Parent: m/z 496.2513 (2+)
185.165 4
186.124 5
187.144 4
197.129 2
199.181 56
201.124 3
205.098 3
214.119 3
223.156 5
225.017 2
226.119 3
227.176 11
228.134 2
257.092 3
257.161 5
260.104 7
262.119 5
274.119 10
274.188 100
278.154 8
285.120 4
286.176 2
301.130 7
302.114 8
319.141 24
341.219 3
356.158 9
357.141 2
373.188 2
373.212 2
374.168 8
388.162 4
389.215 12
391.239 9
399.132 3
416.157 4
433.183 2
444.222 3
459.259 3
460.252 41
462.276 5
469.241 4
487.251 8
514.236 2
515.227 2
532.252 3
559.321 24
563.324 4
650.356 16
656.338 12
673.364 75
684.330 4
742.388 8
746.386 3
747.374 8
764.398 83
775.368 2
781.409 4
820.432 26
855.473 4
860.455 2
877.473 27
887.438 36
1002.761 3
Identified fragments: 274.188: y2 | 673.364: y6 | 460.252: y4 | 820.432: y7 | 559.321: y5 | 319.141: b3 | 389.215: y3 | 656.338: y6-NH3 | 487.251: prec-H2O 2+ | 302.114: b3-NH3 | 301.130: b3-H2O | 262.119: int. FN | 257.161: y2-NH3 | 186.124: int. NV-CO | 416.157: b4-NH3 | 214.119: int. NV | 532.252: b5 | 205.098: int. GF | 433.183: b4 | 515.227: b5-NH3
Shortlist:
* NGFNVADVR (confidence 99%)
Modifications: none | Matched intensity: 49% | Bonds covered: 6 of 8 | Taxon: Saccharomyces cerevisiae | Residues the ladder does not order: N1-G2, V8-R9

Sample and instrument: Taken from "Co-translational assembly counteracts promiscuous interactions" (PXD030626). Sample from Saccharomyces cerevisiae. Strep-Tactin affinity pull-down eluates reduced (TCEP), alkylated (IAA), S-trap tryptic digestion, OASIS desalting; nano-LC C18 (50 cm) 90 min gradient, data-dependent HCD on Orbitrap Fusion Lumos. Sample details: material: affinity pull-down eluate. The enzyme used for digestion was trypsin. The data come from Orbitrap Fusion Lumos. Peaks come from MaxQuant's processed lists, in which most multiply charged fragments are given as 1+.